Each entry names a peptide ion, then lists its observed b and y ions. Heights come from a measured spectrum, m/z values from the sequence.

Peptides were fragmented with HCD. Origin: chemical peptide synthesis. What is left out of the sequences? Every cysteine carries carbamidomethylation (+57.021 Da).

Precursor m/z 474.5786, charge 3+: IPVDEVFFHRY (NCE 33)
182.08 (16) <y1>
211.14 (8) <b2>
238.12 (11) <y3²⁺>
310.21 (2) <b3>
311.66 (13) <y4²⁺>
338.18 (22) <y2>
385.19 (17) <y5²⁺>
425.24 (2) <b4>
434.73 (14) <y6²⁺>
475.24 (80) <y3>
499.25 (11) <y7²⁺>
554.28 (6) <b5>
556.76 (49) <y8²⁺>
606.30 (53) <y9²⁺>
622.31 (84) <y4>
653.35 (5) <b6>
654.82 (36) <y10²⁺>
769.38 (100) <y5>
868.45 (29) <y6>
997.49 (21) <y7>
1112.52 (63) <y8>
1211.58 (13) <y9>

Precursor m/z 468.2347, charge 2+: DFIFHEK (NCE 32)
147.11 (13) <y1>
263.10 (51) <b2>
276.16 (23) <y2>
337.19 (6) <y5²⁺>
376.19 (2) <b3>
410.72 (5) <y6²⁺>
413.21 (63) <y3>
560.28 (95) <y4>
660.31 (3) <b5>
673.37 (100) <y5>
820.44 (10) <y6>

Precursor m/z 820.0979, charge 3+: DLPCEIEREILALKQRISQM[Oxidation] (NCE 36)
166.05 (58) <y1>
229.12 (54) <b2>
294.11 (9) <y2>
326.17 (8) <b3>
381.14 (13) <y3>
453.74 (27) <y7²⁺>
494.23 (4) <y4>
507.24 (5) <b8²⁺>
510.29 (19) <y8²⁺>
545.81 (17) <y9²⁺>
571.76 (28) <b9²⁺>
602.35 (12) <y10²⁺>
628.30 (16) <b10²⁺>
650.33 (22) <y5>
658.89 (6) <y11²⁺>
684.85 (9) <b11²⁺>
720.36 (10) <b12²⁺>
778.39 (66) <y6>
801.46 (15) <y13²⁺>
865.98 (6) <y14²⁺>
904.98 (7) <b15²⁺>
906.48 (51) <y7>
922.52 (17) <y15²⁺>
983.03 (9) <b16²⁺>
987.05 (20) <y16²⁺>
1019.57 (26) <y8>
1039.57 (8) <b17²⁺>
1067.06 (27) <y17²⁺>
1090.60 (25) <y9>
1115.59 (100) <y18²⁺>
1142.51 (19) <b9>
1147.12 (7) <b19²⁺>
1203.69 (10) <y10>
1255.60 (11) <b10>
1368.68 (4) <b11>
1439.72 (6) <b12>

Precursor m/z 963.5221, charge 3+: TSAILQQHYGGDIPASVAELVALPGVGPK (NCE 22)
147.11 (1) <y1>
244.17 (3) <y2>
260.12 (1) <b3>
301.19 (19) <y3>
373.21 (3) <b4>
400.26 (1) <y4>
457.28 (2) <y5>
486.29 (2) <b5>
554.33 (100) <y6>
614.35 (2) <b6>
636.30 (6) <b12²⁺>
667.41 (67) <y7>
692.85 (7) <b13²⁺>
738.45 (81) <y8>
741.37 (2) <b14²⁺>
752.94 (21) <y16²⁺>
776.89 (8) <b15²⁺>
820.41 (9) <b16²⁺>
837.52 (61) <y9>
869.94 (9) <b17²⁺>
879.47 (1) <b8>
905.46 (21) <b18²⁺>
950.60 (20) <y10>
969.98 (47) <b19²⁺>
1026.52 (37) <b20²⁺>
1042.53 (2) <b9>
1076.06 (28) <b21²⁺>
1079.65 (17) <y11>
1099.55 (1) <b10>
1111.58 (31) <b22²⁺>
1150.68 (20) <y12>
1168.12 (11) <b23²⁺>
1249.75 (3) <y13>
1258.68 (1) <y25²⁺>
1271.60 (2) <b12>
1336.78 (2) <y14>
1384.69 (28) <b13>
1504.87 (4) <y16>
1552.78 (2) <b15>
1738.88 (1) <b17>

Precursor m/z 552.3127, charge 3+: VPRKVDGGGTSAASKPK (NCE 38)
147.11 (16) <y1>
197.13 (2) <b2>
244.17 (100) <y2>
265.67 (3) <y5²⁺>
290.70 (2) <b5²⁺>
301.19 (3) <y6²⁺>
344.70 (5) <y7²⁺>
348.21 (7) <b6²⁺>
353.23 (3) <b3>
372.26 (10) <y3>
395.23 (3) <y8²⁺>
405.24 (3) <b8²⁺>
433.75 (9) <b9²⁺>
459.29 (21) <y4>
481.32 (5) <b4>
484.27 (13) <b10²⁺>
527.79 (7) <b11²⁺>
530.33 (42) <y5>
563.30 (9) <b12²⁺>
580.39 (6) <b5>
598.82 (8) <b13²⁺>
601.37 (36) <y6>
642.34 (5) <b14²⁺>
688.40 (45) <y7>
695.42 (23) <b6>
706.39 (5) <b15²⁺>
729.90 (2) <y15²⁺>
752.44 (7) <b7>
778.43 (17) <y16²⁺>
789.45 (6) <y8>
809.46 (8) <b8>
846.47 (5) <y9>
866.48 (13) <b9>
903.49 (3) <y10>
960.51 (6) <y11>
967.53 (4) <b10>
1125.60 (4) <b12>
1196.64 (5) <b13>
1283.67 (3) <b14>

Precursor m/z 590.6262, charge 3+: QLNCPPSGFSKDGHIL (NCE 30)
132.10 (3) <y1>
242.15 (8) <b2>
245.19 (7) <y2>
356.19 (18) <b3>
382.24 (2) <y3>
385.21 (3) <y7²⁺>
439.27 (3) <y4>
458.75 (2) <y8²⁺>
487.26 (2) <y9²⁺>
516.22 (3) <b4>
530.77 (3) <y10²⁺>
554.29 (5) <y5>
579.30 (28) <y11²⁺>
613.28 (1) <b5>
627.83 (100) <y12²⁺>
682.39 (3) <y6>
707.84 (5) <y13²⁺>
763.35 (2) <b14²⁺>
764.86 (3) <y14²⁺>
769.42 (8) <y7>
854.38 (1) <b8>
916.49 (2) <y8>
973.51 (6) <y9>
1060.54 (5) <y10>
1157.59 (10) <y11>
1254.65 (6) <y12>

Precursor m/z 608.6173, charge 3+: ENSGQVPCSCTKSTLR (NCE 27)
175.12 (1) <y1>
244.09 (3) <b2>
331.12 (1) <b3>
476.28 (1) <y4>
476.75 (1) <y8²⁺>
516.20 (1) <b5>
556.76 (5) <y9²⁺>
605.29 (100) <y10²⁺>
615.27 (1) <b6>
654.82 (20) <y11²⁺>
705.43 (1) <y6>
718.85 (2) <y12²⁺>
747.36 (7) <y13²⁺>
790.88 (12) <y14²⁺>
847.90 (1) <y15²⁺>
865.46 (1) <y7>
952.49 (2) <y8>
1112.52 (1) <y9>
1209.57 (4) <y10>

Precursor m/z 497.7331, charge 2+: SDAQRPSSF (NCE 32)
166.09 (49) <y1>
203.07 (58) <b2>
253.12 (16) <y2>
274.10 (9) <b3>
279.64 (2) <b5²⁺>
340.15 (3) <y3>
371.68 (1) <b7²⁺>
396.70 (3) <y7²⁺>
402.16 (2) <b4>
415.19 (1) <b8²⁺>
437.20 (19) <y4>
558.26 (28) <b5>
593.30 (46) <y5>
655.32 (4) <b6>
721.36 (53) <y6>
742.35 (17) <b7>
792.40 (100) <y7>
829.38 (18) <b8>
907.43 (14) <y8>

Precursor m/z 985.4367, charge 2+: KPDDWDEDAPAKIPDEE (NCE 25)
226.15 (10) <b2>
277.10 (3) <y2>
341.18 (5) <b3>
392.13 (3) <y3>
456.21 (8) <b4>
489.18 (100) <y4>
585.24 (1) <b10²⁺>
602.27 (15) <y5>
642.29 (3) <b5>
684.81 (4) <b12²⁺>
730.36 (5) <y6>
741.35 (26) <b13²⁺>
757.32 (7) <b6>
789.88 (4) <b14²⁺>
801.40 (1) <y7>
847.39 (19) <b15²⁺>
886.36 (3) <b7>
898.45 (11) <y8>
911.91 (12) <b16²⁺>
921.39 (7) <y16²⁺>
969.49 (14) <y9>
1001.38 (19) <b8>
1072.42 (19) <b9>
1084.52 (1) <y10>
1169.47 (1) <b10>
1213.56 (4) <y11>
1240.51 (8) <b11>
1328.59 (2) <y12>
1368.61 (9) <b12>
1481.69 (28) <b13>
1514.66 (3) <y13>
1629.69 (2) <y14>
1744.72 (2) <y15>
1841.77 (1) <y16>